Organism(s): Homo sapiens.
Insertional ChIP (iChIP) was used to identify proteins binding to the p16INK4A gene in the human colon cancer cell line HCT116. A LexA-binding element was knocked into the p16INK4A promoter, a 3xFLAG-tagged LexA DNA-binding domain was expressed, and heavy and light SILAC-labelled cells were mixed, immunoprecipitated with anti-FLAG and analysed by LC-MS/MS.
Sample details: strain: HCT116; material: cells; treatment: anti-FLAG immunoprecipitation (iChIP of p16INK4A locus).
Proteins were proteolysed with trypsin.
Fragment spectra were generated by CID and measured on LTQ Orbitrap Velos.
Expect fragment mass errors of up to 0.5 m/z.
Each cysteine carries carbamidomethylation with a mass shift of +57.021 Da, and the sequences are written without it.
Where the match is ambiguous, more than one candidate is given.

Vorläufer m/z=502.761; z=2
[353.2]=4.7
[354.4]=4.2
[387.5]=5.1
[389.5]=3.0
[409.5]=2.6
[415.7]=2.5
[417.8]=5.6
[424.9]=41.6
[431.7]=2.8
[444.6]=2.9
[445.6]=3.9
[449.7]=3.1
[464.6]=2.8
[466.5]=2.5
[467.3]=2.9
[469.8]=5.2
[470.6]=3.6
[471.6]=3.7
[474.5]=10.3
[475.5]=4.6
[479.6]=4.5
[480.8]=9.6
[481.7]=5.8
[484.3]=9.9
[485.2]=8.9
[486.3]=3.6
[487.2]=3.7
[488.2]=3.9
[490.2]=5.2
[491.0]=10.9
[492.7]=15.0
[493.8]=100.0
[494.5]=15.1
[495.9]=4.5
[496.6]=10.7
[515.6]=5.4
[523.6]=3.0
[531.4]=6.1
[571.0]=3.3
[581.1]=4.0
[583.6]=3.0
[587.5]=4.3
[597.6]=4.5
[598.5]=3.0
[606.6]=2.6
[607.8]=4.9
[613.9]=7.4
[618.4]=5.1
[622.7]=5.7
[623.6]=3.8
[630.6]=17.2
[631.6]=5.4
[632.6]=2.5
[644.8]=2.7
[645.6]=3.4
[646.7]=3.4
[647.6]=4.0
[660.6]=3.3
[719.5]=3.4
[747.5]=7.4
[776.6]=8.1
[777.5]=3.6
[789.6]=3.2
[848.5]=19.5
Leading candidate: GVTCLSFSK[Label:13C(6)] - 90%
Modifications: a heavy SILAC label on K9
Elemental formula: C37[13C]6H71N11O14S
Theoretical neutral mass: 1003.5104 Da
Matched intensity: 39%
Bond coverage: 4 of 8
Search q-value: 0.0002
Protein match: WD40 repeat-containing protein SMU1 (SMU1, Q2TAY7)
Location: 309-317
Organism: Homo sapiens
Stretches of unproven order: G1-V2, T3-C4, F7-K9
Peak labels:
[353.2]=4.7 unassigned
[354.4]=4.2 unassigned
[387.5]=5.1 unassigned
[389.5]=3.0 unassigned
[409.5]=2.6 unassigned
[415.7]=2.5 unassigned
[417.8]=5.6 unassigned
[424.9]=41.6 y7^2+
[431.7]=2.8 unassigned
[444.6]=2.9 unassigned
[445.6]=3.9 unassigned
[449.7]=3.1 unassigned
[464.6]=2.8 unassigned
[466.5]=2.5 unassigned
[467.3]=2.9 unassigned
[469.8]=5.2 unassigned
[470.6]=3.6 unassigned
[471.6]=3.7 unassigned
[474.5]=10.3 y4 or y8^2+
[475.5]=4.6 unassigned
[479.6]=4.5 unassigned
[480.8]=9.6 unassigned
[481.7]=5.8 unassigned
[484.3]=9.9 unassigned
[485.2]=8.9 unassigned
[486.3]=3.6 unassigned
[487.2]=3.7 unassigned
[488.2]=3.9 unassigned
[490.2]=5.2 unassigned
[491.0]=10.9 unassigned
[492.7]=15.0 unassigned
[493.8]=100.0 precursor-18^2+
[494.5]=15.1 unassigned
[495.9]=4.5 unassigned
[496.6]=10.7 unassigned
[515.6]=5.4 unassigned
[523.6]=3.0 unassigned
[531.4]=6.1 b5
[571.0]=3.3 unassigned
[581.1]=4.0 unassigned
[583.6]=3.0 unassigned
[587.5]=4.3 y5
[597.6]=4.5 unassigned
[598.5]=3.0 unassigned
[606.6]=2.6 unassigned
[607.8]=4.9 unassigned
[613.9]=7.4 unassigned
[618.4]=5.1 b6
[622.7]=5.7 unassigned
[623.6]=3.8 unassigned
[630.6]=17.2 unassigned
[631.6]=5.4 unassigned
[632.6]=2.5 unassigned
[644.8]=2.7 unassigned
[645.6]=3.4 unassigned
[646.7]=3.4 unassigned
[647.6]=4.0 unassigned
[660.6]=3.3 unassigned
[719.5]=3.4 unassigned
[747.5]=7.4 unassigned
[776.6]=8.1 unassigned
[777.5]=3.6 unassigned
[789.6]=3.2 unassigned
[848.5]=19.5 y7